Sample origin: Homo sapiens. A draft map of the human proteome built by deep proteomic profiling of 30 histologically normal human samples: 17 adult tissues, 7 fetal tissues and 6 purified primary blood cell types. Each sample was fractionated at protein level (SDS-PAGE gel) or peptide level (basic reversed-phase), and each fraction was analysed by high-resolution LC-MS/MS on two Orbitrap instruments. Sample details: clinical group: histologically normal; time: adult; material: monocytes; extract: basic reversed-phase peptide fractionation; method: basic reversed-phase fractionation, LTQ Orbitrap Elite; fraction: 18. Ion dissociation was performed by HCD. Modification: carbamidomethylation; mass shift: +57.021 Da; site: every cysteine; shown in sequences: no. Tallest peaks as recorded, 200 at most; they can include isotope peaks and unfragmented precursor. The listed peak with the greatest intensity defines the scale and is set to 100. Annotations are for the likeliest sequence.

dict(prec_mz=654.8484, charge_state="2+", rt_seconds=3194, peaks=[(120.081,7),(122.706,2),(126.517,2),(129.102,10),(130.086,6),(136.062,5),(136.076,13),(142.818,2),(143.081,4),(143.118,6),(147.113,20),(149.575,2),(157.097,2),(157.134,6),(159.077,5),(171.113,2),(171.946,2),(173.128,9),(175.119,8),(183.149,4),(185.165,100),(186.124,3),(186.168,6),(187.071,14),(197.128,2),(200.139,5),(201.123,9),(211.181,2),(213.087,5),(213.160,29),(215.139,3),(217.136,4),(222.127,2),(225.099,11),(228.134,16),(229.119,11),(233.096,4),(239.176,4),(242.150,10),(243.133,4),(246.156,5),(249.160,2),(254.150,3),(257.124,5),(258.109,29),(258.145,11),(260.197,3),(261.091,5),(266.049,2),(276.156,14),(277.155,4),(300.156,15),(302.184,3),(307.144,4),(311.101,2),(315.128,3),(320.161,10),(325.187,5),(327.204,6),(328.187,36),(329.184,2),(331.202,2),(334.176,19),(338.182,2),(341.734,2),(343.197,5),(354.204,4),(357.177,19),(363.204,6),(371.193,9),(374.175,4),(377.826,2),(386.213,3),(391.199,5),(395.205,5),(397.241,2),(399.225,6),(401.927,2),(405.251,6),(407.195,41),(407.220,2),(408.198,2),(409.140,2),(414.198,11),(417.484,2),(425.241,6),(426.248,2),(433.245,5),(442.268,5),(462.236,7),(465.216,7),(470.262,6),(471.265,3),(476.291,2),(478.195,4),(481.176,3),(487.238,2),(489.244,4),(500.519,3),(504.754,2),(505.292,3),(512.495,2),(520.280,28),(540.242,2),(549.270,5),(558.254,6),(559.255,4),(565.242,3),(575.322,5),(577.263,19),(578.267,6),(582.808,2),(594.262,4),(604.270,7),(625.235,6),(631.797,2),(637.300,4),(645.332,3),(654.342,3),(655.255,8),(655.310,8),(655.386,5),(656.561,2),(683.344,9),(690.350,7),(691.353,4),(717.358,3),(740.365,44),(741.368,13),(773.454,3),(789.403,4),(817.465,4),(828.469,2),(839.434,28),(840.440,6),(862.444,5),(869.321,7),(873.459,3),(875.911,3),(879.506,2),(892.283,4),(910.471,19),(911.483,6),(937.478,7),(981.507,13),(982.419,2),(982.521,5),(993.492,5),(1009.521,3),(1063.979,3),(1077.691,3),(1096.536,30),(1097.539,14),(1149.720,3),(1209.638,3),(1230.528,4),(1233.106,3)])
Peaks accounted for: y_1 +K at 147.113 | y_2 +E at 276.156 | y_3 +M at 407.195 | y_4 +I at 520.280 | y_5 +Y at 683.344 | y_6 +G at 740.365 | y_7 +V at 839.434 | y_8 +A at 910.471 | y_9 +A at 981.507 | y_10 +D at 1096.536 | b_2 +VL at 213.160 | b_3 +D at 328.187 | b_4 +A at 399.225 | b_5 +A at 470.262 | y_1-H2O at 129.102 | y_1-NH3 at 130.086 | y_2-H2O at 258.145 | a_2 at 185.165 | a_5 at 442.268 | AA internal at 143.081 | AV-CO internal at 143.118 | VG internal at 157.097 | DA-CO internal at 159.077 | AV internal at 171.113 | DA internal at 187.071 | LD-CO internal at 201.123 | AVG internal at 228.134 | LD internal at 229.119 | ME-CO internal at 233.096 | AAV internal at 242.150 | YI-CO internal at 249.160 | DAA internal at 258.109 | ME internal at 261.091 | YI internal at 277.155 | LDA internal at 300.156 | VGY internal at 320.161 | GYI internal at 334.176 | DAAV internal at 357.177 | LDAA internal at 371.193 | IME internal at 374.175 | AVGY internal at 391.199 | YIM internal at 408.198 | VGYI internal at 433.245 | GYIM internal at 465.216 | imm(Y) at 136.076 | a_2 13C at 186.168 | b_5 13C at 471.265 | y_6 13C at 741.368 | y_7 13C at 840.440 | y_10 13C at 1097.539
Peptide matches:
  VLDAAVGYIMEK (secure)
Modified residues: none; Elemental formula: C59H97N13O18S; Precursor error: +2.1 ppm; Backbone bonds with an ion: 10 of 11; Source protein: Translation initiation factor eIF2B subunit alpha (EIF2B1, Q14232); Position in protein: 178-189; Stretches of unproven order: V1-L2